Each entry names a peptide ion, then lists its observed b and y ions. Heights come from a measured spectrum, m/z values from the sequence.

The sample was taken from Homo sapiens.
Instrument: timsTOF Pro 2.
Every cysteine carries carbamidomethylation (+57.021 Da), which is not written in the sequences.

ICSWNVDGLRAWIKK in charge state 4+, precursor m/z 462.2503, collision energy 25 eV
mz 971.615 abund 0.18 = y8; mz 801.509 abund 0.24 = y6; mz 760.345 abund 0.30 = b6; mz 743.420 abund 0.25 = y12^2; mz 661.276 abund 0.72 = b5
mz 650.380 abund 0.47 = y11^2; mz 645.408 abund 0.19 = y5; mz 593.359 abund 0.87 = y10^2; mz 574.371 abund 0.21 = y4; mz 547.233 abund 0.09 = b4
mz 543.825 abund 0.99 = y9^2; mz 486.311 abund 1.00 = y8^2; mz 361.154 abund 0.15 = b3; mz 275.208 abund 0.41 = y2; mz 274.122 abund 0.26 = b2

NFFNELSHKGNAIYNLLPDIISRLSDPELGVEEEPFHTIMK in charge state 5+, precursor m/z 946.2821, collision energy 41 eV
mz 1472.728 abund 0.42 = b13; mz 1416.683 abund 0.06 = y12; mz 1376.697 abund 0.37 = y24^2; mz 1260.593 abund 0.49 = y10; mz 1207.629 abund 0.56 = b21^2
mz 1157.573 abund 0.70 = y20^2; mz 1131.550 abund 0.33 = y9; mz 1037.031 abund 0.49 = b18^2; mz 1002.508 abund 0.15 = y8; mz 988.505 abund 0.56 = b17^2
mz 979.464 abund 0.41 = y17^2; mz 931.963 abund 0.51 = b16^2; mz 873.465 abund 0.58 = y7; mz 818.399 abund 0.51 = b14^2; mz 776.412 abund 0.34 = y6
mz 765.387 abund 0.42 = y13^2; mz 765.357 abund 0.64 = b6; mz 736.868 abund 0.76 = b13^2; mz 680.334 abund 0.35 = y11^2; mz 680.326 abund 0.91 = b12^2
mz 652.273 abund 0.47 = b5; mz 630.800 abund 0.68 = y10^2; mz 566.279 abund 0.71 = y9^2; mz 501.758 abund 0.34 = y8^2; mz 492.285 abund 1.00 = y4
mz 437.236 abund 0.37 = y7^2; mz 409.187 abund 0.60 = b3; mz 262.119 abund 0.42 = b2

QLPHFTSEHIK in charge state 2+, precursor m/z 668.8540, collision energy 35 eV
mz 1208.642 abund 0.23 = y10; mz 1190.595 abund 0.58 = b10; mz 1095.558 abund 1.00 = y9; mz 1077.511 abund 0.57 = b9; mz 998.505 abund 0.73 = y8
mz 940.452 abund 0.48 = b8; mz 861.446 abund 0.68 = y7; mz 724.378 abund 0.83 = b6; mz 714.378 abund 0.46 = y6; mz 623.330 abund 0.64 = b5
mz 613.330 abund 0.66 = y5; mz 476.262 abund 0.63 = b4; mz 397.256 abund 0.72 = y3; mz 339.203 abund 0.22 = b3; mz 242.150 abund 0.72 = b2

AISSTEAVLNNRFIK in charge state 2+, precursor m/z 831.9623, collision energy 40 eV
mz 1516.812 abund 0.30 = b14; mz 1478.796 abund 0.32 = y13; mz 1391.764 abund 0.24 = y12; mz 1304.732 abund 0.13 = y11; mz 1256.659 abund 0.31 = b12
mz 1203.684 abund 0.10 = y10; mz 1074.642 abund 0.28 = y9; mz 1003.605 abund 0.38 = y8; mz 904.536 abund 0.34 = y7; mz 872.472 abund 0.46 = b9
mz 791.452 abund 1.00 = y6; mz 759.388 abund 0.14 = b8; mz 677.409 abund 0.30 = y5; mz 660.320 abund 0.67 = b7; mz 589.283 abund 0.90 = b6
mz 563.366 abund 0.19 = y4; mz 460.240 abund 0.34 = b5; mz 359.193 abund 0.56 = b4; mz 272.160 abund 0.49 = b3

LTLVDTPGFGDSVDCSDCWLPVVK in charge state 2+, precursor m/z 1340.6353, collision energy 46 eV
mz 1378.613 abund 0.47 = y11; mz 1302.658 abund 0.51 = b13; mz 1203.589 abund 0.10 = b12; mz 1116.557 abund 0.23 = b11; mz 643.366 abund 0.24 = b6
mz 555.386 abund 0.34 = y5; mz 442.302 abund 0.46 = y4; mz 246.181 abund 1.00 = y2

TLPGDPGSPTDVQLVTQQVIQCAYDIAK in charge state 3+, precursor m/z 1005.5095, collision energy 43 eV
mz 1636.836 abund 0.25 = y14; mz 1578.801 abund 0.38 = b16; mz 1537.768 abund 0.34 = y13; mz 1477.753 abund 0.23 = b15; mz 1400.695 abund 0.48 = y26^2
mz 1378.685 abund 0.40 = b14; mz 1308.662 abund 0.36 = y11; mz 1265.601 abund 0.38 = b13; mz 1217.618 abund 0.63 = y22^2; mz 1180.603 abund 0.32 = y10
mz 1137.542 abund 0.36 = b12; mz 1081.535 abund 1.00 = y9; mz 1038.474 abund 0.56 = b11; mz 968.451 abund 0.59 = y8; mz 939.493 abund 0.79 = y16^2
mz 923.447 abund 0.39 = b10; mz 875.464 abund 0.51 = y15^2; mz 840.392 abund 0.48 = y7; mz 769.388 abund 0.84 = y13^2; mz 725.346 abund 0.96 = b8
mz 718.864 abund 0.89 = y12^2; mz 680.361 abund 0.34 = y6; mz 654.834 abund 0.44 = y11^2; mz 638.314 abund 0.33 = b7; mz 609.324 abund 0.68 = y5
mz 590.805 abund 0.92 = y10^2; mz 541.271 abund 0.95 = y9^2; mz 484.240 abund 0.49 = b5; mz 446.261 abund 0.52 = y4; mz 312.192 abund 0.63 = b3

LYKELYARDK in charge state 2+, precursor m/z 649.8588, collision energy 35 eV
mz 1022.563 abund 0.33 = y8; mz 894.468 abund 1.00 = y7; mz 765.425 abund 0.43 = y6; mz 652.341 abund 0.33 = y5; mz 647.376 abund 0.51 = b5
mz 534.292 abund 0.53 = b4; mz 489.278 abund 0.47 = y4; mz 418.241 abund 0.46 = y3; mz 405.250 abund 0.90 = b3

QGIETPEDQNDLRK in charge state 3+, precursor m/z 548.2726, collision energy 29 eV
mz 1215.596 abund 0.13 = y10; mz 1114.549 abund 0.06 = y9; mz 1017.496 abund 0.21 = y8; mz 888.453 abund 0.26 = y7; mz 870.384 abund 0.23 = b8
mz 773.426 abund 0.27 = y6; mz 757.876 abund 0.22 = y13^2; mz 755.357 abund 0.09 = b7; mz 729.365 abund 0.27 = y12^2; mz 672.823 abund 0.33 = y11^2
mz 645.368 abund 0.77 = y5; mz 626.314 abund 0.15 = b6; mz 608.302 abund 0.48 = y10^2; mz 557.778 abund 1.00 = y9^2; mz 531.325 abund 0.30 = y4
mz 529.262 abund 0.23 = b5; mz 509.252 abund 0.02 = y8^2; mz 444.730 abund 0.37 = y7^2; mz 428.214 abund 0.12 = b4; mz 416.298 abund 0.23 = y3
mz 387.217 abund 0.31 = y6^2; mz 303.214 abund 0.53 = y2; mz 299.171 abund 0.19 = b3

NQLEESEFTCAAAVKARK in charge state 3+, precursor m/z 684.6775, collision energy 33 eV
mz 1222.672 abund 0.34 = y11; mz 1075.604 abund 0.38 = y10; mz 974.556 abund 0.20 = y9; mz 905.462 abund 0.79 = y16^2; mz 848.920 abund 0.35 = y15^2
mz 830.353 abund 0.22 = b7; mz 814.526 abund 0.12 = y8; mz 784.398 abund 1.00 = y14^2; mz 743.489 abund 0.04 = y7; mz 719.877 abund 0.57 = y13^2
mz 676.361 abund 0.32 = y12^2; mz 672.452 abund 0.24 = y6; mz 614.278 abund 0.29 = b5; mz 611.840 abund 0.38 = y11^2; mz 601.414 abund 0.23 = y5
mz 538.306 abund 0.53 = y10^2; mz 502.346 abund 0.26 = y4; mz 487.782 abund 0.29 = y9^2; mz 374.251 abund 0.25 = y3; mz 356.193 abund 0.51 = b3
mz 243.109 abund 0.35 = b2

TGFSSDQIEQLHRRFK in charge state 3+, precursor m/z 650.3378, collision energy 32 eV
mz 1226.712 abund 0.16 = y9; mz 1093.480 abund 0.31 = b10; mz 984.585 abund 0.53 = y7; mz 924.479 abund 0.61 = y15^2; mz 901.950 abund 0.55 = b15^2
mz 895.968 abund 0.79 = y14^2; mz 822.434 abund 1.00 = y13^2; mz 778.918 abund 0.61 = y12^2; mz 750.365 abund 0.34 = b13^2; mz 743.442 abund 0.24 = y5
mz 735.402 abund 0.51 = y11^2; mz 677.889 abund 0.74 = y10^2; mz 557.317 abund 0.50 = y8^2; mz 480.209 abund 0.29 = b5; mz 450.282 abund 0.57 = y3
mz 428.767 abund 0.81 = y6^2; mz 393.177 abund 0.43 = b4; mz 306.145 abund 0.52 = b3; mz 303.695 abund 0.97 = y4^2